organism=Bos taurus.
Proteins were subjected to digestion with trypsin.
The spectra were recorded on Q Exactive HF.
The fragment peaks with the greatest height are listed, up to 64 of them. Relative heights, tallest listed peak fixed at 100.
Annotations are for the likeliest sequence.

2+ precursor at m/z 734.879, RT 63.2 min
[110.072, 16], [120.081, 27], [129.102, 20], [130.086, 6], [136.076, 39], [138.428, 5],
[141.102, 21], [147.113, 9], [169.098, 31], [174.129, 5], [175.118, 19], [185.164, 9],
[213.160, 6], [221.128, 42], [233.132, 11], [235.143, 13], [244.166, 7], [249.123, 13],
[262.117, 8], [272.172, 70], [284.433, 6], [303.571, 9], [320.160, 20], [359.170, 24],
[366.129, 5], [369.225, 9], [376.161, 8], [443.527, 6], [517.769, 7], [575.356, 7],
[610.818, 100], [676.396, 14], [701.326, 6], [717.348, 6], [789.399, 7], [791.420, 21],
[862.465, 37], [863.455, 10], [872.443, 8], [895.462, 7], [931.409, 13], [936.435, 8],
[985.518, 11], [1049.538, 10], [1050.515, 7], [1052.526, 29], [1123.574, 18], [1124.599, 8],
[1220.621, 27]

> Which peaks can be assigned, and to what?
175.118 y1 +R, 575.356 y5, 676.396 y6 +T, 791.420 y7 +D, 862.465 y8 +A, 1052.526 y9 +W(kyn), 1123.574 y10 +A, 1220.621 y11 +P, 610.818 y11²⁺, 249.123 b2 +TF, 517.769 y9-H2O²⁺, 221.128 a2, 141.102 internal PA-CO, 169.098 internal PA, 262.117 internal AW(kyn), 359.170 internal PAW(kyn), 120.081 F immonium

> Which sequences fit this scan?
TFPAW(kyn)ADTSILSR
Confidence in the match: 0.90

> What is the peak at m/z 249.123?
It is b2 at m/z 249.123: the first 2 residues (TF), charge 1+.

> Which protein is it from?
Methylmalonate-semialdehyde/malonate-semialdehyde dehydrogenase [acylating], mitochondrial (ALDH6A1, Q07536), residues 91 to 103.

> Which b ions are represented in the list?
b2.